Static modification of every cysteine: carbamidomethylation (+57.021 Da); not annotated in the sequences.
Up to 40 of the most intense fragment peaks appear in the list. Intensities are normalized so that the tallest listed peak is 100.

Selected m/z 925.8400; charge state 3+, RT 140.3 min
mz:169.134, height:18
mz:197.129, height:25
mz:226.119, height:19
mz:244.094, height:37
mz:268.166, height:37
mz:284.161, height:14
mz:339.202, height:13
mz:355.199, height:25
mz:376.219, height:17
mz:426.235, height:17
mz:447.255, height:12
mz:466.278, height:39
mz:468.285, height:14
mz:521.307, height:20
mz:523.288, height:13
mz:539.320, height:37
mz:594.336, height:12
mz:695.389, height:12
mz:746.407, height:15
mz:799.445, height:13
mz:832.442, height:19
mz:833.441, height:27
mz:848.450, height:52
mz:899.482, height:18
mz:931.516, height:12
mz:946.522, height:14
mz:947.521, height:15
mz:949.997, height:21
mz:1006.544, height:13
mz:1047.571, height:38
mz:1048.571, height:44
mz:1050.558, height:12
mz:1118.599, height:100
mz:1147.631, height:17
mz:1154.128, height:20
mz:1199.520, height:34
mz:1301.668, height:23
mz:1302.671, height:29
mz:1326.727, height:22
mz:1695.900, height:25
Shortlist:
* LASPVAPGALTTPGGSAPAQVVHTQPPPR at M+1, 0.90
Mods: none | Formula: C123H200N36O37 | Matched intensity: 60% | Bonds covered: 9 of 28 | Precursor neutral mass: 2774.498 Da (M+1 peak)
Peaks accounted for:
mz:169.134, height:18, ion:int. PV-CO
mz:197.129, height:25, ion:int. PV
mz:226.119, height:19, ion:int. QP
mz:244.094, height:37, ion:?
mz:268.166, height:37, ion:int. PVA
mz:284.161, height:14, ion:int. SPV
mz:339.202, height:13, ion:int. PGAL
mz:355.199, height:25, ion:int. ASPV
mz:376.219, height:17, ion:?
mz:426.235, height:17, ion:?
mz:447.255, height:12, ion:?
mz:466.278, height:39, ion:y4
mz:468.285, height:14, ion:b5
mz:521.307, height:20, ion:b6-H2O
mz:523.288, height:13, ion:?
mz:539.320, height:37, ion:b6
mz:594.336, height:12, ion:y5
mz:695.389, height:12, ion:y6
mz:746.407, height:15, ion:b9-H2O
mz:799.445, height:13, ion:?
mz:832.442, height:19, ion:y7
mz:833.441, height:27, ion:y7 isotope
mz:848.450, height:52, ion:y17^2
mz:899.482, height:18, ion:?
mz:931.516, height:12, ion:y8
mz:946.522, height:14, ion:?
mz:947.521, height:15, ion:?
mz:949.997, height:21, ion:?
mz:1006.544, height:13, ion:?
mz:1047.571, height:38, ion:?
mz:1048.571, height:44, ion:?
mz:1050.558, height:12, ion:?
mz:1118.599, height:100, ion:y23^2
mz:1147.631, height:17, ion:?
mz:1154.128, height:20, ion:y24^2
mz:1199.520, height:34, ion:?
mz:1301.668, height:23, ion:?
mz:1302.671, height:29, ion:?
mz:1326.727, height:22, ion:y12
mz:1695.900, height:25, ion:y17

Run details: Sampled organism(s): Homo sapiens. The sample: material: cell line. Protein digestion was performed with trypsin. Fragmentation type: HCD.